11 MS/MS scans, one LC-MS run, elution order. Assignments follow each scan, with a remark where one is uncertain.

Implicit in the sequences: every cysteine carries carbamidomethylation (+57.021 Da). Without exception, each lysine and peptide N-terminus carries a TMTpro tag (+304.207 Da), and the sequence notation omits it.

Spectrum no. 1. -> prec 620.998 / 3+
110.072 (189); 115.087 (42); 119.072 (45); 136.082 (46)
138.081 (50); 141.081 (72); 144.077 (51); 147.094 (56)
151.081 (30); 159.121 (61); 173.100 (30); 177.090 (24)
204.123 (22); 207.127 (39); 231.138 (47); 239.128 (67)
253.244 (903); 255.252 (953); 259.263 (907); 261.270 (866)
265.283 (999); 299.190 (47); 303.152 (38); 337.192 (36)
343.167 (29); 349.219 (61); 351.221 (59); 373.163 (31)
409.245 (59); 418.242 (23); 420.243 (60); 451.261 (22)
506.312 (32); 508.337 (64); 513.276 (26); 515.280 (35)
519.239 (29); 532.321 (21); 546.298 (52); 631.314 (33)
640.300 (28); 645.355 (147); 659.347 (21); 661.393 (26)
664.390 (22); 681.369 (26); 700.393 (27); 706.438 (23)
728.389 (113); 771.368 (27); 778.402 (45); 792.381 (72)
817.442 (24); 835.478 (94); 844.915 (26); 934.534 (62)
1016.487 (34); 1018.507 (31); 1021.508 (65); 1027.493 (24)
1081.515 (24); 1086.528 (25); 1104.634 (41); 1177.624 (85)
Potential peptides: {"DPAGM[Oxidation]PHPETGK": 0.90}
Molecular formula: C68[13C]14H131N17[15N]4O25S
Peak annotations:
m/z 508.337: y2
m/z 835.478: y5
m/z 418.242: y5++
m/z 792.381: b5
m/z 728.389: b5-CH4SO
m/z 110.072: imm. H

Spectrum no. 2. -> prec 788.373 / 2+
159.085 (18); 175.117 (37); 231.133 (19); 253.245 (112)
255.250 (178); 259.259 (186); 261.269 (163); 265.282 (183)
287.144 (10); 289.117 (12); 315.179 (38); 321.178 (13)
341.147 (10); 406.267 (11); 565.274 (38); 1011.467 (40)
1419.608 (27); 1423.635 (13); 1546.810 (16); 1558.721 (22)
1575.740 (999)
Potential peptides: {"TCGSSVDMASTR": 0.90}
Molecular formula: C55[13C]7H107N17[15N]2O24S2
Species: Cricetulus griseus
Peak annotations:
m/z 175.117: y1
m/z 565.274: y5
m/z 406.267: b1
m/z 1011.467: b7
m/z 1575.740: parent

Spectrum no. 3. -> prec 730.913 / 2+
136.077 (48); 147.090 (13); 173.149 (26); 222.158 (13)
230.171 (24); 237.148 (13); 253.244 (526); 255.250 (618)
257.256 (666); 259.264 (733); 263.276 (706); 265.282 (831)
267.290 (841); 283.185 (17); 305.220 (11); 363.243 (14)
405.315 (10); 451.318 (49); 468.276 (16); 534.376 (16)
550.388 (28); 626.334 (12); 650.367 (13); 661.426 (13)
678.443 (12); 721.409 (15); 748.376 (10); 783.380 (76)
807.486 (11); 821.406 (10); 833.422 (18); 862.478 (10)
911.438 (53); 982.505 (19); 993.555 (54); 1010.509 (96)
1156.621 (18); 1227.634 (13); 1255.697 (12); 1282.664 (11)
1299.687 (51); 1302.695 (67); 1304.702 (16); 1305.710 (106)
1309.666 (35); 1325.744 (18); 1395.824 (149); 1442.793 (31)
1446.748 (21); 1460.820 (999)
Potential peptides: {"YGEEQVK": 0.90}
Molecular formula: C53[13C]14H107N11[15N]4O20
Peak annotations:
m/z 451.318: y1
m/z 550.388: y2
m/z 678.443: y3
m/z 807.486: y4
m/z 993.555: y6
m/z 468.276: b1
m/z 783.380: b4
m/z 911.438: b5
m/z 1010.509: b6
m/z 1460.820: parent
m/z 136.077: imm. Y

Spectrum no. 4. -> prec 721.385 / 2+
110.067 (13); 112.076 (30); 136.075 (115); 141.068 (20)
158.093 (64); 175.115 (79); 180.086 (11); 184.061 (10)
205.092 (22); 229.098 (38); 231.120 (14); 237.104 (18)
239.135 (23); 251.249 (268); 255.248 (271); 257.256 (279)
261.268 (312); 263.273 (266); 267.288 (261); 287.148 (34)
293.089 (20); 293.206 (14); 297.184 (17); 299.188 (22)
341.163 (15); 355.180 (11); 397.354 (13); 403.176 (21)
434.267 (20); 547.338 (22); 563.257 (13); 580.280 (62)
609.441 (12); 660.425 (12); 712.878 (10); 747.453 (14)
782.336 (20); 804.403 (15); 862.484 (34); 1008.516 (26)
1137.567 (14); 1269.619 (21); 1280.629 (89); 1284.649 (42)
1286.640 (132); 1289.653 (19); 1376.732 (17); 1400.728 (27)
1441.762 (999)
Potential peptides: {"ELISDNQYR": 0.90}
Molecular formula: C56[13C]7H101N15[15N]2O21
Peak annotations:
m/z 175.115: y1
m/z 580.280: y4
m/z 782.336: y6
m/z 1008.516: y8
m/z 547.338: b2
m/z 660.425: b3
m/z 747.453: b4
m/z 862.484: b5
m/z 158.093: y1-NH3
m/z 563.257: y4-NH3
m/z 712.878: parent-NH3++
m/z 1441.762: parent
m/z 136.075: imm. Y

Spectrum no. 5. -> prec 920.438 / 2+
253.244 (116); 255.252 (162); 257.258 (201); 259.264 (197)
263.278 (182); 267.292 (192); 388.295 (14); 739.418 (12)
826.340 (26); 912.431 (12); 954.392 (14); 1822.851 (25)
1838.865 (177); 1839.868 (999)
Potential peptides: {"CDMDQFQCK": 0.90}
Molecular formula: C64[13C]14H124N16[15N]4O24S3
Peak annotations:
m/z 739.418: y3
m/z 826.340: b4
m/z 954.392: b5
m/z 1839.868: parent

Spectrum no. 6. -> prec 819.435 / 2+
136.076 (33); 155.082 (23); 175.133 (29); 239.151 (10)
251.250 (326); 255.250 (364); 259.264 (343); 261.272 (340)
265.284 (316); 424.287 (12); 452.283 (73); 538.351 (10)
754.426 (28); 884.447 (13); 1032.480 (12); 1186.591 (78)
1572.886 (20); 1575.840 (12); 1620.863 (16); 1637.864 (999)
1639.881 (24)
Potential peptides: {"FPGYDSESK": 0.90}
Molecular formula: C62[13C]14H114N12[15N]4O23
Peak annotations:
m/z 538.351: y2
m/z 754.426: y4
m/z 1186.591: y8
m/z 452.283: b1
m/z 884.447: b5
m/z 424.287: a1
m/z 1637.864: parent
m/z 136.076: imm. Y

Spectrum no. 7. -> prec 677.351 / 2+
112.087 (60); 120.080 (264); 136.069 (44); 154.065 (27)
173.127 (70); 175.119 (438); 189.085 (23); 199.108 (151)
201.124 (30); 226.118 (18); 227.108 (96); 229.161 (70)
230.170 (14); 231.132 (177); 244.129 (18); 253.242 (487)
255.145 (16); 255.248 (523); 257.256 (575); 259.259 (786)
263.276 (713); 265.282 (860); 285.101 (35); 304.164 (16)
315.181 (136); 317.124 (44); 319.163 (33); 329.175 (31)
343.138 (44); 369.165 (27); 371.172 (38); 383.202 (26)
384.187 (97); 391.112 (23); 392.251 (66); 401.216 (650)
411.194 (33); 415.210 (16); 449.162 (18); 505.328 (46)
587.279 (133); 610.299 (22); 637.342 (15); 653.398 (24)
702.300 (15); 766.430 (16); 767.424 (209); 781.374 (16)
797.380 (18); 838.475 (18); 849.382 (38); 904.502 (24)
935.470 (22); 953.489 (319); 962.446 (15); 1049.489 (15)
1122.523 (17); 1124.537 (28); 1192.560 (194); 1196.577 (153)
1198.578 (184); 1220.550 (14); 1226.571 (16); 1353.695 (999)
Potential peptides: {"SLFDADPER": 0.99}
Molecular formula: C53[13C]7H93N13[15N]2O20
Species: Cricetulus griseus
Peak annotations:
m/z 175.119: y1
m/z 304.164: y2
m/z 401.216: y3
m/z 587.279: y5
m/z 702.300: y6
m/z 849.382: y7
m/z 962.446: y8
m/z 392.251: b1
m/z 505.328: b2
m/z 767.424: b4
m/z 838.475: b5
m/z 953.489: b6
m/z 383.202: y3-H2O
m/z 384.187: y3-NH3
m/z 343.138: y6-NH3++
m/z 935.470: b6-H2O
m/z 1353.695: parent
m/z 112.087: imm. R-NH3
m/z 120.080: imm. F

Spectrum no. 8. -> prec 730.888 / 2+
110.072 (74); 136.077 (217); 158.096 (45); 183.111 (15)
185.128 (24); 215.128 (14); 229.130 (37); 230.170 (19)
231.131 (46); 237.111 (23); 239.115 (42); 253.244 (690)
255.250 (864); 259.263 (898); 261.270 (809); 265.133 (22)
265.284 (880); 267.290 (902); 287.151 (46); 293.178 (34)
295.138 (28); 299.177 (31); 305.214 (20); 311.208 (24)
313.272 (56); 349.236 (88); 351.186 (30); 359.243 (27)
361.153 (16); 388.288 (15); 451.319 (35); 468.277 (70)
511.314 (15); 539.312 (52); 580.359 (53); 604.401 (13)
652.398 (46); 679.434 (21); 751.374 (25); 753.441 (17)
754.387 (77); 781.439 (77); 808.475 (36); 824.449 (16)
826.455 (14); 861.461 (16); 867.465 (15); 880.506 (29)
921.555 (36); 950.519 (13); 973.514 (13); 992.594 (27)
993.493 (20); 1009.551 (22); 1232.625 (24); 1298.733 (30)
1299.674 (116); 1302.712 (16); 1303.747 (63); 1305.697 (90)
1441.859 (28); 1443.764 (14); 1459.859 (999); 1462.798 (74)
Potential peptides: {"YLENYDAIR": 0.90}
Molecular formula: C60[13C]7H102N14[15N]2O20
Peak annotations:
m/z 359.243: y3
m/z 751.374: y6
m/z 993.493: y8
m/z 468.277: b1
m/z 824.449: b4
m/z 136.077: imm. Y
m/z 305.214: cleaved tag

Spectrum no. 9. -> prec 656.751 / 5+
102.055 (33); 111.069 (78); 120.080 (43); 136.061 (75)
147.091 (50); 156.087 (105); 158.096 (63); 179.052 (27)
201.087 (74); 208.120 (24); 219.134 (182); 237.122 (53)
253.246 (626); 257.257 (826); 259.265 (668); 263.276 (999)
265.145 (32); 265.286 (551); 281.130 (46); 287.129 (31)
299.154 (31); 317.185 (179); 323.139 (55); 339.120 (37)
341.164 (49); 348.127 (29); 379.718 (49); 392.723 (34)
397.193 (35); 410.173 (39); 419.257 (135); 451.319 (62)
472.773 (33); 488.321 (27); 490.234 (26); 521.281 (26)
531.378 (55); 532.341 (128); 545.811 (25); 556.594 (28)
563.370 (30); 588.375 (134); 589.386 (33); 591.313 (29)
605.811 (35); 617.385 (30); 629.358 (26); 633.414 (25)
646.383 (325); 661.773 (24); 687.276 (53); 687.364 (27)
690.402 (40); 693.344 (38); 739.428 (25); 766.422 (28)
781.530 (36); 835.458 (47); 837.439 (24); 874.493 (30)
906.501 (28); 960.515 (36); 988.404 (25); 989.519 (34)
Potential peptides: {"NLNPELGTDTDKEQWNEVHK": 0.90}
Molecular formula: C125[13C]21H230N32[15N]6O46
Peak annotations:
m/z 451.319: y1
m/z 588.375: y2
m/z 687.364: y8++
m/z 419.257: b1
m/z 532.341: b2
m/z 646.383: b3
m/z 629.358: b3-NH3
m/z 102.055: imm. E

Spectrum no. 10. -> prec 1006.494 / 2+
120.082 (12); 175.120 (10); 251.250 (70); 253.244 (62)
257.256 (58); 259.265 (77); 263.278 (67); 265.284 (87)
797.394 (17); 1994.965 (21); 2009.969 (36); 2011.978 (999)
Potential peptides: {"NEGPGGNLGDFAEFQR": 0.60}
Peak annotations:
m/z 175.120: y1
m/z 797.394: y6
m/z 2011.978: parent
m/z 120.082: imm. F

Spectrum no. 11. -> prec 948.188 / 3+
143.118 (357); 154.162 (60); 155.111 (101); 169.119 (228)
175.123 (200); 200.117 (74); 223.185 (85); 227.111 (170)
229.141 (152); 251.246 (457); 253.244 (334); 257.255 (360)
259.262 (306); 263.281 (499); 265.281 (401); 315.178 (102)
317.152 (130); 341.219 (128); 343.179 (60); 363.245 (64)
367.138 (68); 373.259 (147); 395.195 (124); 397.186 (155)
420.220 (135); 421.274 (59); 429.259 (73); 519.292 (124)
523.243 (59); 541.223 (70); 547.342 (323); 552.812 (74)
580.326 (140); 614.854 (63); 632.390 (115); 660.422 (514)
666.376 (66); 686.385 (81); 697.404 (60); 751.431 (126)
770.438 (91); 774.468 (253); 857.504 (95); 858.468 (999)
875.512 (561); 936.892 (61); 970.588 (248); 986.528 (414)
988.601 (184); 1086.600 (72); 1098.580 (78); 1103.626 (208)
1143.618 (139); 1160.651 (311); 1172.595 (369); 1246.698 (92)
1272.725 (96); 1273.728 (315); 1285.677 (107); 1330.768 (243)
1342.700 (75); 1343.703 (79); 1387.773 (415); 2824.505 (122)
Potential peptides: {"EIINTIDGIGGLGIGEGAPEIVTGSR": 0.99}
Molecular formula: C117[13C]7H209N31[15N]2O42
Species: Cricetulus griseus
Peak annotations:
m/z 420.220: y4
m/z 519.292: y5
m/z 858.468: y8
m/z 986.528: y10
m/z 1172.595: y12
m/z 1285.677: y13
m/z 1342.700: y14
m/z 547.342: b2
m/z 660.422: b3
m/z 774.468: b4
m/z 875.512: b5
m/z 988.601: b6
m/z 1103.626: b7
m/z 1160.651: b8
m/z 1273.728: b9
m/z 1330.768: b10
m/z 1387.773: b11
m/z 857.504: b5-H2O
m/z 970.588: b6-H2O
m/z 1086.600: b7-NH3
m/z 1143.618: b8-NH3
m/z 341.219: int(IIN)
m/z 1343.703: y14 13C

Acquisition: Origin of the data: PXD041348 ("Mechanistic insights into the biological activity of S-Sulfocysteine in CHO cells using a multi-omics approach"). Organism: Cricetulus griseus. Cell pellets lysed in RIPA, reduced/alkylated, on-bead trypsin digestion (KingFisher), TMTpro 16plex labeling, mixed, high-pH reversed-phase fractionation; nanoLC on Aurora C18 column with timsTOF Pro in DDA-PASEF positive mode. Sample conditions: run type: fraction series; strain: CHO-K1 GS; material: cells; extract: tryptic peptides, high pH reversed-phase fraction; fraction: fraction 2. Proteolytic enzyme: trypsin. Spectra from timsTOF Pro.